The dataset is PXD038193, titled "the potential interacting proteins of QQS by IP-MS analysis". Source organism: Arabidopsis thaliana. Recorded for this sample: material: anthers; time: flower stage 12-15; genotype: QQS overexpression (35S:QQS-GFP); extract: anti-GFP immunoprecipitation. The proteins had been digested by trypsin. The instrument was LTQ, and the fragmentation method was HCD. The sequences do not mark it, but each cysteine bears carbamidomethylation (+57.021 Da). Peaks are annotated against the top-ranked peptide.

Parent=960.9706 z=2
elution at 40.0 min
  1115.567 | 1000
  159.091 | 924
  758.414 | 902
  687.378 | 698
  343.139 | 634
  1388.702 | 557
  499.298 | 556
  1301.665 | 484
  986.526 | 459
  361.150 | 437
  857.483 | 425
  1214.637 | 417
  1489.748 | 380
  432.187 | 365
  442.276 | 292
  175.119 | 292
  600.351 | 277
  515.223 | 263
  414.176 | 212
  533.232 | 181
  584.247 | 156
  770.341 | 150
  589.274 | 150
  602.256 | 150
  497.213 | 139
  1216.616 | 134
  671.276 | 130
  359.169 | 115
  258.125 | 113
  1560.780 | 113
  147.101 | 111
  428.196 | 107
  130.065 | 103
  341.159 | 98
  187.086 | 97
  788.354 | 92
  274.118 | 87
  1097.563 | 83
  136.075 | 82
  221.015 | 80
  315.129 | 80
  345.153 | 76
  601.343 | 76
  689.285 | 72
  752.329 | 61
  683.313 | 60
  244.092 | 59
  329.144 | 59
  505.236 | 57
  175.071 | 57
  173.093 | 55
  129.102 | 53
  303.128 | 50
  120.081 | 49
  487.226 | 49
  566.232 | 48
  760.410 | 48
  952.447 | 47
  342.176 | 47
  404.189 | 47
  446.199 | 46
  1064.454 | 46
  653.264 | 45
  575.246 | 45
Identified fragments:
ion	m/z
y1 +R	175.119
y4 +PGI	442.276
y5 +G	499.298
y6 +T	600.351
y7 +S	687.378
y8 +A	758.414
y9 +V	857.483
y10 +E	986.526
y11 +E	1115.567
y12 +V	1214.637
y13 +S	1301.665
y14 +S	1388.702
y15 +T	1489.748
y16 +A	1560.780
b2 +SS	175.071
b3 +W	361.150
b4 +A	432.187
b5 +T	533.232
b10	1064.454
y11-H2O	1097.563
b3-H2O	343.139
b4-H2O	414.176
b5-H2O	515.223
b6-H2O	602.256
b7-H2O	689.285
b8-H2O	788.354
a4	404.189
parent-NH3^2	952.447
int. AT	173.093
int. WA	258.125
int. SW	274.118
int. WAT-H2O	341.159
int. SWA	345.153
int. WAT	359.169
int. SWAT	446.199
immonium W	159.091
Likeliest peptide: SSWATSSVEEVASTGPGIR
Certainty: very strong
Close rivals: none
Molecular formula: C81H129N23O31
Calculated mass: 1919.9225 Da
Precursor error: +2.2 ppm
Intensity explained: 83%
Bonds covered: 15 of 18
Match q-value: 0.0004
Precursor neutral mass: 1919.927 Da
Peptide ends: one end was not made by the enzyme